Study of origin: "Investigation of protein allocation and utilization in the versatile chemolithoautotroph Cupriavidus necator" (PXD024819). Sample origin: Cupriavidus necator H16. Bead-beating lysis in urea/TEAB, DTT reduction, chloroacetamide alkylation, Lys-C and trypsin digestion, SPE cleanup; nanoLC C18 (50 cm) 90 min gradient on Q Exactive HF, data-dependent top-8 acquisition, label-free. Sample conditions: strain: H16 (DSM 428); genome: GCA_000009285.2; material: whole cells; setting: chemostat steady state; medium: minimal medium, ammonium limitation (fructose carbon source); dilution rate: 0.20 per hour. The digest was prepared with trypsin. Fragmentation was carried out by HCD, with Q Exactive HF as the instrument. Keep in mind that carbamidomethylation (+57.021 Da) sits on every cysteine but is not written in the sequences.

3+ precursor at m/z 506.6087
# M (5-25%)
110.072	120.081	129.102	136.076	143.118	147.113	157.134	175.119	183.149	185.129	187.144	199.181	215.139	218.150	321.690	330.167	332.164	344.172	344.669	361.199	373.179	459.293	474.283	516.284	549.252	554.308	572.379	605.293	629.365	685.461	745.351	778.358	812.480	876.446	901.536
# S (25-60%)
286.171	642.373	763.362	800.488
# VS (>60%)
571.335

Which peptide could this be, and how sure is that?
KAEFETGIAPLWR (near certain)

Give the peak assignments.
175.119 (y_1), 361.199 (y_2), 474.283 (y_3), 571.335 (y_4), 286.171 (y_4^2+), 642.373 (y_5), 321.690 (y_5^2+), 812.480 (y_7), 605.293 (b_5), 763.362 (b_7), 876.446 (b_8), 344.172 (y_2-NH3), 554.308 (y_4-NH3), 344.669 (b_6-H2O^2+), 745.351 (b_7-H2O), 373.179 (b_7-H2O^2+), 157.134 (int. IA-CO), 185.129 (int. IA), 120.081 (immonium F)

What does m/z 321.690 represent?
The peak at m/z 321.690 is the ion y_5^2+, which here means the last 5 residues (APLWR), charge 2+.

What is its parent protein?
Ribosomal RNA large subunit methyltransferase J (rlmJ, Q0KBK7), residues 58 to 70.

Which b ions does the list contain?
b5, b7 and b8.

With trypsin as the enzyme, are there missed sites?
1, namely after K1.